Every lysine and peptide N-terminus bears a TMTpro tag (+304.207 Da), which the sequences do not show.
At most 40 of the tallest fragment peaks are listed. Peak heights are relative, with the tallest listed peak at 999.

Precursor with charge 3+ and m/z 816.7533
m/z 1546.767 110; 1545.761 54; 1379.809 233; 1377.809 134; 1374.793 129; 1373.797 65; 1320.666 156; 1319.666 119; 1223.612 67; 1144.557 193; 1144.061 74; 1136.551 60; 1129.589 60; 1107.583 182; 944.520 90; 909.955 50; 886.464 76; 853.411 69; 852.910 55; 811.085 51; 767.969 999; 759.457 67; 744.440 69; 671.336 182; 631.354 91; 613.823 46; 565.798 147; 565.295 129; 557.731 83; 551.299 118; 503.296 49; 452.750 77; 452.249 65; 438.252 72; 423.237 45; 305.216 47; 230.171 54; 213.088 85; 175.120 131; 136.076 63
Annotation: 136.076 is imm. Y | 175.120 is y1+ | 305.216 is whole tag | 452.249 is b5++ | 503.296 is y4+ | 565.295 is b7++ | 565.798 is b7++ isotope | 613.823 is b8++ | 631.354 is y5+ | 671.336 is b9++ | 744.440 is y6+ | 852.910 is b12++ | 853.411 is b12++ isotope | 886.464 is b5-NH3+ | 944.520 is y8+ | 1107.583 is y9+ | 1129.589 is b7+ | 1319.666 is y11+ | 1320.666 is y11+ isotope | 1545.761 is y13+
Rank 1: RPSEEPEPDYEAIQTLNR
Probability correct: 0.99
Molecular formula: C99[13C]7H167N27[15N]2O37
Calculated mass: 2447.2253 Da
Precursor mass error: +5.2 ppm
Share of listed intensity explained: 40%
Backbone bonds with an ion: 9 of 17
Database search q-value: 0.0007
From protein: Phosphoprotein associated with glycosphingolipid-enriched microdomains 1 (Pag1, Q3U1F9)
Protein positions: 377-394
Measured neutral mass: 2447.238 Da

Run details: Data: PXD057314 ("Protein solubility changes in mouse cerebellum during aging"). Species: Mus musculus. Sample details: run type: fraction series; material: cerebellum; fraction: 30. The protease here was trypsin. Tandem mass spectra were obtained on Orbitrap Exploris 480 by means of HCD fragmentation.